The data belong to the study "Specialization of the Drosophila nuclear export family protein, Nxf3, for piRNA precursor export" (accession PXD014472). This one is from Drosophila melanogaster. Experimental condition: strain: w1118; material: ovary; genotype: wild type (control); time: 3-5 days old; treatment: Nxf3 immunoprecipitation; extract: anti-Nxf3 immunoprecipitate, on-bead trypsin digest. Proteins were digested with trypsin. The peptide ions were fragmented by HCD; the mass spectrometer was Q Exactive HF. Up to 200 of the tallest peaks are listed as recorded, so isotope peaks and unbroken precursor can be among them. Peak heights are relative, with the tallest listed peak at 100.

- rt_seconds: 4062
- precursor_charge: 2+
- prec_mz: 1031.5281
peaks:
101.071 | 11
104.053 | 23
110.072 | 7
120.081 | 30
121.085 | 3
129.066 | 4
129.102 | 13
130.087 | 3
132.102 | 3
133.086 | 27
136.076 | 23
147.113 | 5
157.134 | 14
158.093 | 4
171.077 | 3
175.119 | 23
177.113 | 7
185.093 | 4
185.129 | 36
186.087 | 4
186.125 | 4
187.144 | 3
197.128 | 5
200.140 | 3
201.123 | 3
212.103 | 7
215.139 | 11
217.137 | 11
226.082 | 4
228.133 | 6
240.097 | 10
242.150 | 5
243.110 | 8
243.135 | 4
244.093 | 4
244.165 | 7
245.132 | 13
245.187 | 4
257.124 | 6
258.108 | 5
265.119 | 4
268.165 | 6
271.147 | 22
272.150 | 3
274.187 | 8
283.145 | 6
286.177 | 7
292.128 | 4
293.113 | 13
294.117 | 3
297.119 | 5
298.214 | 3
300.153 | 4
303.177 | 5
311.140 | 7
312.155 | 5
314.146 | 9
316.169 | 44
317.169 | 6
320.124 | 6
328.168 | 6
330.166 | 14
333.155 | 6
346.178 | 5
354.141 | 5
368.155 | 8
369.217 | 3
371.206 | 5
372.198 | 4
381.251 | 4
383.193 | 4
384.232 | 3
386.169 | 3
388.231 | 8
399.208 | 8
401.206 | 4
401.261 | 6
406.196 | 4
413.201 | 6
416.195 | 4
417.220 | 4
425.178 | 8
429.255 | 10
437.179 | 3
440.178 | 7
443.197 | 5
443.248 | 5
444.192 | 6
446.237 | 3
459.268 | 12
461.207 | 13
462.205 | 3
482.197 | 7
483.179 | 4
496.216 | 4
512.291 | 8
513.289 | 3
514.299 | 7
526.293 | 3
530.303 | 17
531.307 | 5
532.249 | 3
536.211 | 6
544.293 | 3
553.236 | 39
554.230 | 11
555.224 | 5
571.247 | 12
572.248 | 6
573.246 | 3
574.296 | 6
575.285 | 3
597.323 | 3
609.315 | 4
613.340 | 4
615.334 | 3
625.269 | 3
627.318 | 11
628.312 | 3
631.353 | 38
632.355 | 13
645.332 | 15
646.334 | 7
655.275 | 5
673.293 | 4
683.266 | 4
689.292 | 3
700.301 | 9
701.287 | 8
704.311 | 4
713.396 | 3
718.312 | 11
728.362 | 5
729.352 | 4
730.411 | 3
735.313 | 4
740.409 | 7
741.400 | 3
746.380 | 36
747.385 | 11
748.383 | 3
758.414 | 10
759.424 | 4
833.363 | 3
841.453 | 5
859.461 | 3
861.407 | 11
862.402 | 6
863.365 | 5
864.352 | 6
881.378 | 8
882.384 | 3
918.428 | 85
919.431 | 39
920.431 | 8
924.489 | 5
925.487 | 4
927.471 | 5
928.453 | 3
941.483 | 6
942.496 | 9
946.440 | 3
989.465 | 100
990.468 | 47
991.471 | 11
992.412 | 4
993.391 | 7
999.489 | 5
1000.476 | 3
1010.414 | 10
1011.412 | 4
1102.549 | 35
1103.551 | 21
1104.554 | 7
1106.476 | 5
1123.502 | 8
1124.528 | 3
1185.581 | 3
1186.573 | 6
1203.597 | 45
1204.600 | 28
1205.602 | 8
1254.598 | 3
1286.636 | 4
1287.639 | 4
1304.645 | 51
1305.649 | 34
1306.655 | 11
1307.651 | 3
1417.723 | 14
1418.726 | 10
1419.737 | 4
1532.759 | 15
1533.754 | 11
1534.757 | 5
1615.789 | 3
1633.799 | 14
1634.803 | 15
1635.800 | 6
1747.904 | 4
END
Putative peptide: ALMLTDLTTLAGDDTAANVR
Assignment confidence: 99%
Modified residues: none
Elemental formula: C86H148N24O32S
Calculated monoisotopic mass: 2061.0412 Da
Precursor error: +0.2 ppm
Intensity explained: 63%
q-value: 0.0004
Protein's organism: Drosophila melanogaster
Order not shown by the fragments: A1-L2
Labelled peaks: [(101.07, "internal-AG-CO"), (104.05, "immonium M"), (129.07, "internal-AG"), (157.13, "a2"), (158.09, "y1-NH3"), (175.12, "y1"), (185.13, "b2"), (186.09, "internal-AN"), (187.14, "internal-LT-CO"), (197.13, "internal-LT-H2O"), (215.14, "internal-LT"), (217.14, "internal-LM-CO"), (242.15, "internal-LAG"), (244.09, "internal-AGD"), (245.13, "internal-LM"), (257.12, "internal-AAN"), (268.17, "internal-TLA-H2O"), (274.19, "y2"), (286.18, "internal-TLA"), (312.16, "internal-LTD-H2O"), (316.17, "b3"), (317.17, "b3 isotope"), (328.17, "internal-MLT-H2O"), (330.17, "internal-LTD"), (346.18, "internal-MLT"), (371.21, "y3-NH3"), (388.23, "y3"), (401.26, "a4"), (429.26, "b4"), (443.25, "internal-LTDL"), (459.27, "y4"), (461.21, "internal-MLTD"), (512.29, "b5-H2O"), (530.30, "b5"), (531.31, "b5 isotope"), (613.34, "y6-H2O"), (627.32, "b6-H2O"), (631.35, "y6"), (632.36, "y6 isotope"), (645.33, "b6"), (646.33, "b6 isotope"), (729.35, "y7-NH3"), (740.41, "b7-H2O"), (746.38, "y7"), (747.39, "y7 isotope"), (748.38, "y7 2nd isotope"), (758.41, "b7"), (759.42, "b7 isotope"), (841.45, "b8-H2O"), (859.46, "b8"), (861.41, "y8"), (918.43, "y9"), (919.43, "y9 isotope"), (920.43, "y9 2nd isotope"), (942.50, "b9-H2O"), (989.47, "y10"), (990.47, "y10 isotope"), (991.47, "y10 2nd isotope"), (1102.55, "y11"), (1103.55, "y11 isotope"), (1104.55, "y11 2nd isotope"), (1185.58, "y12-H2O"), (1186.57, "y12-NH3"), (1203.60, "y12"), (1204.60, "y12 isotope"), (1205.60, "y12 2nd isotope"), (1286.64, "y13-H2O"), (1287.64, "y13-H2O isotope"), (1304.65, "y13"), (1305.65, "y13 isotope"), (1306.66, "y13 2nd isotope"), (1307.65, "y13 3rd isotope"), (1417.72, "y14"), (1418.73, "y14 isotope"), (1419.74, "y14 2nd isotope"), (1532.76, "b15"), (1533.75, "b15 isotope"), (1534.76, "b15 2nd isotope"), (1615.79, "y16-H2O"), (1633.80, "y16"), (1634.80, "y16 isotope"), (1635.80, "y16 2nd isotope")]